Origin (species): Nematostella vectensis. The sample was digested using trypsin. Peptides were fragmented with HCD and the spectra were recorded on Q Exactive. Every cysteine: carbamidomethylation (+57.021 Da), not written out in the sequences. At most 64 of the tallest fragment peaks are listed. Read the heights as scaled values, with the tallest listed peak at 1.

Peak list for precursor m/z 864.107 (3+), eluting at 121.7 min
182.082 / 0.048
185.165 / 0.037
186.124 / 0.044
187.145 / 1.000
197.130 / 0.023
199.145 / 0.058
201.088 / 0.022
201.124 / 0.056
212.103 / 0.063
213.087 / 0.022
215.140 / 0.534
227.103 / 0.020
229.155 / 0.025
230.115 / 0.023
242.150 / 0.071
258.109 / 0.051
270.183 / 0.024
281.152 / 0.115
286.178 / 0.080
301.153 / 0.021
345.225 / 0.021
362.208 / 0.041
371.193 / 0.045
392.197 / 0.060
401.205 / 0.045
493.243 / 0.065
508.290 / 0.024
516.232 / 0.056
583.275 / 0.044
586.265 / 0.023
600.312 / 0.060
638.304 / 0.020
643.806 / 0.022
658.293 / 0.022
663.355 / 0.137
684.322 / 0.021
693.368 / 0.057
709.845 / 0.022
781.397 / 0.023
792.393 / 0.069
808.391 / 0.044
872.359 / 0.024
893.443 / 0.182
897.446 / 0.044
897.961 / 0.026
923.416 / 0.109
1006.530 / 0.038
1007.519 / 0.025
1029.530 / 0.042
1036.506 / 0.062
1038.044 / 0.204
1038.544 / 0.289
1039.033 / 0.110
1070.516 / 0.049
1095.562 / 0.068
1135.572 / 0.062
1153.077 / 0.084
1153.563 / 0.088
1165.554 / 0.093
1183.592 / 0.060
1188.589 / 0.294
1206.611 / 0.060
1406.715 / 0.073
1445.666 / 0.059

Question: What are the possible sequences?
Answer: TLADDPALSGDKSLAEITEGLTNMK
Match confidence: near certain

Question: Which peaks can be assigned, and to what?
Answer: 392.197 is y3 +NMK, 493.243 is y4 +T, 663.355 is y6 +GL, 792.393 is y7 +E, 893.443 is y8 +T, 1006.530 is y9 +I, 1135.572 is y10 +E, 1206.611 is y11 +A, 1406.715 is y13 +SL, 897.446 is y17²⁺, 1038.044 is y20²⁺ +PAL, 1095.562 is y21²⁺ +D, 1153.077 is y22²⁺ +D, 1188.589 is y23²⁺ +A, 215.140 is b2 +TL, 286.178 is b3 +A, 401.205 is b4 +D, 516.232 is b5 +D, 684.322 is b7 +PA, 1029.530 is y20-NH3²⁺, 197.130 is b2-H2O, 187.145 is a2, 201.088 is int(AE), 201.124 is int(LS), 213.087 is int(DP), 301.153 is int(GDK), 1038.544 is y20²⁺ 13C

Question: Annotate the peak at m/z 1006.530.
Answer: It is y9 at m/z 1006.530: the last 9 residues (ITEGLTNMK), charge 1+.

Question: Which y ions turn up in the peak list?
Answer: y3, y4, y6, y7, y8, y9, y10, y11, y13, y17, y20, y21, y22 and y23.